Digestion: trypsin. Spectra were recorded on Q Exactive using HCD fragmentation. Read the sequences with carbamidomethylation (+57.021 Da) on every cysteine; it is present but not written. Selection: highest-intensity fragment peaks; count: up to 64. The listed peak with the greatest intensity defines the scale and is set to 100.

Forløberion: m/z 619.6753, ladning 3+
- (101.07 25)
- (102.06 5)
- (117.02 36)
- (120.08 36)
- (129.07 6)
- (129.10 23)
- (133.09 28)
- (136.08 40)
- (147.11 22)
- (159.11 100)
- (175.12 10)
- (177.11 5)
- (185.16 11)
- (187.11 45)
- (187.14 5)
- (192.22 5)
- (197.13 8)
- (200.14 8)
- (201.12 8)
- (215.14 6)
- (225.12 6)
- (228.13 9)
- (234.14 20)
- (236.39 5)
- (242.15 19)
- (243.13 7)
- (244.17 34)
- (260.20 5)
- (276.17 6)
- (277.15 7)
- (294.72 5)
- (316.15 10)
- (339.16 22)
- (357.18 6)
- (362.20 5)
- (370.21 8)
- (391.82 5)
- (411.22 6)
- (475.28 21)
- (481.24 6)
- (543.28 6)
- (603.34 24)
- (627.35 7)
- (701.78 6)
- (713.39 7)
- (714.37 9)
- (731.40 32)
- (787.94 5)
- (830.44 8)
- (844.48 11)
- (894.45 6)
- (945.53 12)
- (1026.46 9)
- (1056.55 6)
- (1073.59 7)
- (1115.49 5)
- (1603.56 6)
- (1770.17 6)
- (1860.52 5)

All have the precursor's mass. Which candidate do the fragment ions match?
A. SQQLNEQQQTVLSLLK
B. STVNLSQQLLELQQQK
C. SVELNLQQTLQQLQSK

Best fit: C
b and y ions with a match: 3 for A, 1 for B and 12 for C.

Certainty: 99%
Fragment assignments:
y(1): 147.11
y(2): 234.14
y(3): 362.20
y(4): 475.28
y(5): 603.34
y(6): 731.40
y(7): 844.48
y(8): 945.53
y(9): 1073.59
b(2): 187.11
b(3): 316.15
b(5): 543.28
y(1)-H2O: 129.10
y(6)-H2O: 713.39
y(6)-NH3: 714.37
y(9)-NH3: 1056.55
b(4)-H2O: 411.22
b(8)-H2O: 894.45
a(2): 159.11
internal-TL-CO: 187.14
internal-TL-H2O: 197.13
internal-LN-CO: 200.14
internal-TL: 215.14
internal-EL-H2O: 225.12
internal-LN: 228.13
internal-LQ: 242.15
internal-EL: 243.13
internal-ELN-H2O: 339.16
internal-ELN: 357.18
internal-LQQ: 370.21
imm. Q: 101.07
imm. E: 102.06